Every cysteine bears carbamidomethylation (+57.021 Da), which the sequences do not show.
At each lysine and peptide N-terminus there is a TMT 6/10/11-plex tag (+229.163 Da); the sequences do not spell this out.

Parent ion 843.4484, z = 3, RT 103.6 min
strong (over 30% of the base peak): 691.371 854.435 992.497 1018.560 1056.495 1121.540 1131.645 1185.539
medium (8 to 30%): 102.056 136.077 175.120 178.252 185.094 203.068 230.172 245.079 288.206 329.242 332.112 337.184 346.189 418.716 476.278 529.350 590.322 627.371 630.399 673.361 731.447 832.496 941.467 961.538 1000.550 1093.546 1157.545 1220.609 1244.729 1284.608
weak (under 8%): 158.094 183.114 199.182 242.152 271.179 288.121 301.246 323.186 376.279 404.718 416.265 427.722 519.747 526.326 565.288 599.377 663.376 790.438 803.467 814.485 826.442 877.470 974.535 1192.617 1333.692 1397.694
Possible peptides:
- VM(ox)NTYSDEVLIGETTTLQLR (prob. 99%)
PTMs: oxidation on M2; Formula: C106[13C]4H183N26[15N]O38S; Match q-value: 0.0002; Protein match: isochorismate synthase (Dhaf_0469, B8FTY7); Residues: 251-270; Observed mass: 2527.323 Da; Stretches of unproven order: none
Assignments: 1018.560 = y9 | 1185.539 = b8 | 1056.495 = b7 | 691.371 = b4 | 1131.645 = y10 | 1121.540 = b8-CH4SO | 854.435 = b5 | 992.497 = b7-CH4SO | 136.077 = imm. Y | 175.120 = y1 | 832.496 = y7 | 230.172 = intact tag | 961.538 = y8 | 1284.608 = b9 | 731.447 = y6 | 941.467 = b6 | 1244.729 = y11 | 245.079 = int DE | 1220.609 = b9-CH4SO | 630.399 = y5 | 332.112 = int SDE | 203.068 = int SD | 529.350 = y4 | 1000.550 = y9-H2O | 102.056 = imm. E | 329.242 = b1 | 476.278 = b2 | 288.206 = y2 | 1157.545 = a8 | 673.361 = b4-H2O | 627.371 = b4-CH4SO | 590.322 = b3 | 416.265 = y3 | 1333.692 = b10-CH4SO | 790.438 = b5-CH4SO | 158.094 = y1-NH3 | 301.246 = a1 | 826.442 = a5 | 271.179 = y2-NH3 | 663.376 = a4 | 877.470 = b6-CH4SO | 242.152 = int LQ | 1397.694 = b10 | 814.485 = y7-H2O | 288.121 = int GET | 526.326 = b3-CH4SO

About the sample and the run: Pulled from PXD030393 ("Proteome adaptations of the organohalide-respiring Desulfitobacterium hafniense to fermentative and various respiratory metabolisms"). Sample organism: Desulfitobacterium hafniense DCB-2. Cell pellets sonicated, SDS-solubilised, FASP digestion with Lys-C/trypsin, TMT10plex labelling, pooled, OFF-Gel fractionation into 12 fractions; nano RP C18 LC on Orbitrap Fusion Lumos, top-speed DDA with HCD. Sample conditions: strain: DCB-2; material: cells; extract: OFF-Gel peptide fraction; fraction: 01. Enzymatic digestion was performed using trypsin. Fragmentation was carried out by HCD, with Orbitrap Fusion Lumos as the instrument.